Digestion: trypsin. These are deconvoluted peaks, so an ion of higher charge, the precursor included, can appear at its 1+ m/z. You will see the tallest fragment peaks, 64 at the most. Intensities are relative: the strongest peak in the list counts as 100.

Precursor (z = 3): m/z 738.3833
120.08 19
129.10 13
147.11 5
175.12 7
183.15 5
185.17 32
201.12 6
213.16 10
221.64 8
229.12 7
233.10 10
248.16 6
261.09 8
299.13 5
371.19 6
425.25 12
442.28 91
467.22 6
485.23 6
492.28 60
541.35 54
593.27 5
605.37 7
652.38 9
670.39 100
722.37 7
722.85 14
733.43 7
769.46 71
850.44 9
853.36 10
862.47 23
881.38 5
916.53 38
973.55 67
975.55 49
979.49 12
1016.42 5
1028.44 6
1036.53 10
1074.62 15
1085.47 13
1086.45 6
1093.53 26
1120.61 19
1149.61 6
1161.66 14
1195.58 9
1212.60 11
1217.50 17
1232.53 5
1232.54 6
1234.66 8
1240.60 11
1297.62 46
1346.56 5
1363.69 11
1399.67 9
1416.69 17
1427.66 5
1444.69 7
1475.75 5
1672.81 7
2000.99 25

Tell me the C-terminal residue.
Arginine, written R.

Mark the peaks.
m/z 175.12: y1 +R
m/z 442.28: y4 +PIG
m/z 221.64: y4(2+)
m/z 541.35: y5 +V
m/z 670.39: y6 +E
m/z 769.46: y7 +V
m/z 916.53: y8 +F
m/z 973.55: y9 +G
m/z 1120.61: y10 +F
m/z 1234.66: y11 +N
m/z 1363.69: y12 +E
m/z 2000.99: y17
m/z 213.16: b2 +VL
m/z 850.44: b7
m/z 979.49: b8 +E
m/z 1093.53: b9 +N
m/z 1240.60: b10 +F
m/z 1297.62: b11 +G
m/z 1444.69: b12 +F
m/z 722.85: b12(2+)
m/z 1672.81: b14 +VE
m/z 425.25: y4-NH3
m/z 652.38: y6-H2O
m/z 1427.66: b12-NH3
m/z 185.17: a2
m/z 1212.60: a10
m/z 1416.69: a12
m/z 201.12: int. VE-CO
m/z 229.12: int. VE
m/z 120.08: imm(F)

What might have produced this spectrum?
VLKDEHQENFGFVEVPIGR
Chance of being right: 99%
Runners-up: none close

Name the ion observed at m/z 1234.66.
Peak m/z 1234.66 -> y11: the last 11 residues (NFGFVEVPIGR), charge 1+.